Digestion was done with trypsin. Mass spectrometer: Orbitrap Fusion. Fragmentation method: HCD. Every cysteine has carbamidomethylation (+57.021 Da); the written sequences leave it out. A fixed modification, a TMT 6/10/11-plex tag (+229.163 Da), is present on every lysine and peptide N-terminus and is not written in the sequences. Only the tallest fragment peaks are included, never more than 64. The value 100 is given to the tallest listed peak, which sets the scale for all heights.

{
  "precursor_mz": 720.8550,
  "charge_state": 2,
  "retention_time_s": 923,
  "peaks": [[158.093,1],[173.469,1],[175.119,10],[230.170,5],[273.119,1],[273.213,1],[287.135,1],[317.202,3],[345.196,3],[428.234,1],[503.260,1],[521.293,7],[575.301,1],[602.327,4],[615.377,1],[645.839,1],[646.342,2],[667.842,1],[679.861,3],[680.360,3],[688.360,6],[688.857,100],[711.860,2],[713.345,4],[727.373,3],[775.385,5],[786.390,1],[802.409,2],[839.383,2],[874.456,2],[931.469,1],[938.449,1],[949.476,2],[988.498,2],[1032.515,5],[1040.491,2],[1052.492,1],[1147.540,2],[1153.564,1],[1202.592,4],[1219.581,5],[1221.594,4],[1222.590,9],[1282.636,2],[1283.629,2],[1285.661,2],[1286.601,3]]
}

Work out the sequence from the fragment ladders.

Precursor at m/z 720.8550 and 2+, hence neutral mass 1439.695 Da.

For the y series, read from the C-terminus and start from water plus a proton (19.018):
y1 175.119: +156.101 = R
y ion 503.260: +328.141 = a gap of unknown composition
y ion 602.327: +99.067 = V
y ion 802.409: +200.082 = a gap consistent with A + E
y ion 949.476: +147.067 = F
Final y -> MH+: 491.23 = a gap consistent with D + M(+15.99), or M + M, after taking off the terminal +229.16

b ions read from the N-terminal end; the starting point is a proton (1.007):
b1 345.196: +344.189 = D with the terminal +229.16
b ion 839.383: +494.187 = a gap of unknown composition
b ion 938.449: +99.066 = V
b ion 1052.492: +114.043 = maybe N, or G + G
Taking water and the last b ion from MH+ leaves 370.20 = a gap of unknown composition

Given the precursor mass, the b ion at 345.196 and the y ion at 949.476 break bonds that are 147.04 apart: M(+15.99)
Given the precursor mass, the b ion at 1052.492 and the y ion at 175.119 break bonds that are 214.10 apart: a gap consistent with D + V

These steps get as far as DM(+15.99)F[200.082 Da]V[114.043 Da][214.10 Da]R, leaving the gaps open.

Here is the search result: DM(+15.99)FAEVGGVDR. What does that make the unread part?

AE weighs 200.080, for the gap of 200.082.
GG weighs 114.043, for the gap of 114.043.
VD weighs 214.095, for the gap of 214.10.
Calculated mass 1439.692 Da; observed 1439.695 Da.

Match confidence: firm
Peaks accounted for:
- 158.09: y(1)-NH3
- 175.12: y(1)
- 230.17: tag ion
- 273.12: y(2)-NH3
- 317.20: a(1)
- 345.20: b(1)
- 428.23: y(4)-H2O
- 503.26: y(5)
- 575.30: b(3)-CH4SO
- 602.33: y(6)
- 646.34: b(4)-CH4SO
- 688.86: precursor-CH4SO^2
- 711.86: precursor-H2O^2
- 775.39: b(5)-CH4SO
- 802.41: y(8)
- 839.38: b(5)
- 874.46: b(6)-CH4SO
- 931.47: y(9)-H2O
- 938.45: b(6)
- 949.48: y(9)
- 988.50: b(8)-CH4SO
- 1032.52: y(10)-CH4SO
- 1052.49: b(8)
- 1202.59: b(10)-CH4SO